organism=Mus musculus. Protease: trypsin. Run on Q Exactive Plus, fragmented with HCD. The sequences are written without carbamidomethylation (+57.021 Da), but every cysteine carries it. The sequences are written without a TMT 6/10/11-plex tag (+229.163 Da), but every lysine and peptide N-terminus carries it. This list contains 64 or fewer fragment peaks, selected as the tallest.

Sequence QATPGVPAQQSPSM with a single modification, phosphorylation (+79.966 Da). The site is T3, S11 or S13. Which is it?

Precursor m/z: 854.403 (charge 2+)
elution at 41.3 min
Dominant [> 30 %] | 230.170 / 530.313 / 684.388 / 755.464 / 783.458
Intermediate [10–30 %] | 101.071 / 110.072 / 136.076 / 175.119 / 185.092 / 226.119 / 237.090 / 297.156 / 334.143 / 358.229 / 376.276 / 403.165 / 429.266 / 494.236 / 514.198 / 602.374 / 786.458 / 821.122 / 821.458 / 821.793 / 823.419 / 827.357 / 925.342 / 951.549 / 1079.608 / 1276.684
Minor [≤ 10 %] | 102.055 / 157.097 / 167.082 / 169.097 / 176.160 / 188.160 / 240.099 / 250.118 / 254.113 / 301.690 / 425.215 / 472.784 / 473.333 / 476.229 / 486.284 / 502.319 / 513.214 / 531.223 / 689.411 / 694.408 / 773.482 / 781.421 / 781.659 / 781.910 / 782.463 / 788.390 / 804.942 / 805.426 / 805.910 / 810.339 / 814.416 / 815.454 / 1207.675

The ion evidence from y2 at 237.090 and y3 at 334.143 matches a modified S11 and not a modification on S13. The modification must be on S11, not on T3, to fit b3 at 530.313, b5 at 684.388 and b6 at 783.458. Site = S11; peptide = QATPGVPAQQS[+79.9663]PSM.

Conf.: 99%
Peak annotations: 237.090 [y2], 334.143 [y3], 925.342 [y8], 358.229 [b1], 429.266 [b2], 530.313 [b3], 684.388 [b5], 783.458 [b6], 951.549 [b8], 1079.608 [b9], 1207.675 [b10], 403.165 [y4-H3PO4], 531.223 [y5-H3PO4], 1276.684 [b11-H3PO4], 502.319 [a3], 755.464 [a6], 157.097 [int. GV], 167.082 [int. PS-H2O], 169.097 [int. PA], 185.092 [int. PS], 297.156 [int. PAQ], 425.215 [int. PAQQ], 101.071 [immonium Q], 230.170 [intact tag]